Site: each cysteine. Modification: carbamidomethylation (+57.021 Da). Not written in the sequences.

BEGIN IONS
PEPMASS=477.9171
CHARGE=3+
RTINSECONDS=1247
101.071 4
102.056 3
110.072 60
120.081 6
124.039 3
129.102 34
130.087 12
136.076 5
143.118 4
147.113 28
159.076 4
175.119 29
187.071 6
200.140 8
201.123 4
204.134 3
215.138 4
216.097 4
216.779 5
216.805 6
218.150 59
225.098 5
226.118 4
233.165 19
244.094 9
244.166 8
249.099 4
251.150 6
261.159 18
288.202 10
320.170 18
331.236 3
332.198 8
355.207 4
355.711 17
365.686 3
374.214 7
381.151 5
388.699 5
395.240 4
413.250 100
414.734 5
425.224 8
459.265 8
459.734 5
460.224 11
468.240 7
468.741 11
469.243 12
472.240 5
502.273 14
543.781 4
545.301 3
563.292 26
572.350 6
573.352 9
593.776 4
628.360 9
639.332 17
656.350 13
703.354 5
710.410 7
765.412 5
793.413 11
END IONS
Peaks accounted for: 175.119 y1 +R | 374.214 y3 +AQ | 502.273 y4 +Q | 639.332 y5 +H | 320.170 y5^2 | 388.699 y6^2 +H | 543.781 y10^2 | 656.350 b6 | 793.413 b7 +H | 628.360 a6 | 765.412 a7 | 472.240 parent-NH3^3 | 101.071 imm. Q | 110.072 imm. H | 120.081 imm. F
Candidates:
#1 (ac)-RFGGPVHHQAQR: moderate
Precursor neutral mass: 1430.729 Da

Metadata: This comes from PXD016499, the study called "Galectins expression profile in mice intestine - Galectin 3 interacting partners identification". Sample from Mus musculus. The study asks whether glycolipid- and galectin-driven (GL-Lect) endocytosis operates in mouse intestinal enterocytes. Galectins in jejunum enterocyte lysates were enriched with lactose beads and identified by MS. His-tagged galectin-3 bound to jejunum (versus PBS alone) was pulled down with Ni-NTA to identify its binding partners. Digestion protease: trypsin. Fragment ions were generated by HCD.